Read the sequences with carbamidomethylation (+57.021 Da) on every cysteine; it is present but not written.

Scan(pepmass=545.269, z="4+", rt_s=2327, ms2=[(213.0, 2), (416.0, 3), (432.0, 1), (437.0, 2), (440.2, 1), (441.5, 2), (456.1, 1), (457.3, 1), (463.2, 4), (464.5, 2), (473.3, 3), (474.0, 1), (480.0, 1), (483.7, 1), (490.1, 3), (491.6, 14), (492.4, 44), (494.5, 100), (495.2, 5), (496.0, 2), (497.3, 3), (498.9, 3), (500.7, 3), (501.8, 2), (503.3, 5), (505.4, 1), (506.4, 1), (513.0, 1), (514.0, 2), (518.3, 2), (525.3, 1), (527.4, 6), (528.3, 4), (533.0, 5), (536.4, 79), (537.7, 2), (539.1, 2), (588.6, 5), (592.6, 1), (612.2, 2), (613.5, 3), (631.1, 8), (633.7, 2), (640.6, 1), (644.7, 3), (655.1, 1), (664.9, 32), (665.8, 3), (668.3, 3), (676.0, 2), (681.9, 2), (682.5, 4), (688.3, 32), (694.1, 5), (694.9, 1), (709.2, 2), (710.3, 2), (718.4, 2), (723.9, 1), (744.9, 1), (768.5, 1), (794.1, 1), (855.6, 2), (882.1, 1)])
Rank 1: QASGFVNGEIVSFSFTSLCK
Estimated probability: 0.90
PTMs: only the fixed ones | Elemental formula: C97H148N24O31S | Monoisotopic mass: 2177.0463 Da | Matched intensity: 6% | Backbone bonds with an ion: 2 of 19 | Precursor neutral mass: 2177.047 Da
Fragment annotation:
* 463.2 = a5
* 473.3 = b5-H2O
* 491.6 = b5
* 588.6 = y10++

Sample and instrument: Organism: Arabidopsis thaliana. The sample: material: leaf; time: 6 weeks after germination; medium: soil, short-day; extract: Strep-Tactin XT affinity pull-down eluate. The digesting enzyme was trypsin. How were the spectra acquired? On Q Exactive HF, using CID. Low-resolution MS/MS; allow 0.5 m/z on fragment masses.